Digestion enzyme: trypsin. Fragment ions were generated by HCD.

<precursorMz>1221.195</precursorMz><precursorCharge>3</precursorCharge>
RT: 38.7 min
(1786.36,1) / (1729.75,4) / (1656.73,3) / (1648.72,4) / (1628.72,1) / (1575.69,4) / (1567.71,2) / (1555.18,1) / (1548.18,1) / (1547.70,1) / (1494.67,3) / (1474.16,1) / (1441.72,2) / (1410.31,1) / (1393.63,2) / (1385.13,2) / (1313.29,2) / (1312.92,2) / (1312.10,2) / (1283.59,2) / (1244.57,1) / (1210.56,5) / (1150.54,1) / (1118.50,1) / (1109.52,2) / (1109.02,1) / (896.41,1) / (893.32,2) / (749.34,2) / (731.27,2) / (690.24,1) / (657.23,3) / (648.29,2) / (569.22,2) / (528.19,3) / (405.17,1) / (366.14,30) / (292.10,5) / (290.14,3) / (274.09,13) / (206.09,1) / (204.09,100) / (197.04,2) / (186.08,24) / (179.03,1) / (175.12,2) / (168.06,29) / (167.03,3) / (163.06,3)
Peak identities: 175.12: y1 +R; 290.14: y2 +D; 405.17: y3 +D; 648.29: y6 +GSV; 749.34: y7 +T; 896.41: y8 +F; 168.06: HexNAc-2H2O oxonium; 186.08: HexNAc-H2O oxonium; 204.09: HexNAc oxonium; 366.14: HexHexNAc oxonium; 528.19: Hex2HexNAc oxonium; 1109.02: Y0++; 1210.56: Y1++; 1283.59: Y1+Fuc++; 1312.10: Y2++; 1385.13: Y2+Fuc++; 1474.16: Y4++; 1555.18: Y5++; 1109.52: Y0++ isotope
Best match: SLGSGGSVSQLFSNFTGSVDDR carrying about 1445 Da of N-glycan of unsettled composition - 0.90
Measured neutral mass: 3660.563 Da